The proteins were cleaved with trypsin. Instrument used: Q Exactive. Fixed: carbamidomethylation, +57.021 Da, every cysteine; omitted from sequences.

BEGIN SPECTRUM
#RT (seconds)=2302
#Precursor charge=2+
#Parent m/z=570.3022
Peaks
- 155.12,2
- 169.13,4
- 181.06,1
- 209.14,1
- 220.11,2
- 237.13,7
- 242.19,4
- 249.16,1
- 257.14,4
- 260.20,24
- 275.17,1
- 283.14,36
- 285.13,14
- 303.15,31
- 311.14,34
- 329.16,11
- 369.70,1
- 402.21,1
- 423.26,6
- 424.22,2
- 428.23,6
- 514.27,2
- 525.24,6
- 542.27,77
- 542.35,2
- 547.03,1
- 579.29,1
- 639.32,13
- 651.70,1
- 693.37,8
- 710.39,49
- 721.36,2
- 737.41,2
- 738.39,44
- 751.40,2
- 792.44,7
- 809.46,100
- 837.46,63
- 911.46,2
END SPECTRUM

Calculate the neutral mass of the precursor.
Applying (m/z − 1.00728) × 2 yields 1138.590 Da.

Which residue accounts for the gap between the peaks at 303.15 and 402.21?
They sit 99.06 apart, and that matches valine (V) (residue mass 99.07).

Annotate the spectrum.
y2 303.15, y3 402.21, b3 329.16, b4 428.23, b5 542.27, b6 639.32, b7 738.39, b7++ 369.70, b8 837.46, y2-H2O 285.13, b5-NH3 525.24, b7-NH3 721.36, a5 514.27, a7 710.39, a8 809.46, int(VH-CO) 209.14, int(VH) 237.13

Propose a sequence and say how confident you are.
  RGDVNPVVHF: near certain, 99%

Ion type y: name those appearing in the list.
y2 and y3.

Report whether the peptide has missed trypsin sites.
No cut occurred after R1, so the count is 1.

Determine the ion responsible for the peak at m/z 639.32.
Peak at m/z 639.32, assigned b6: the first 6 residues (RGDVNP), charge 1+.

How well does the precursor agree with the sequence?
Error in ppm: +1.3 (calculated m/z 570.3014).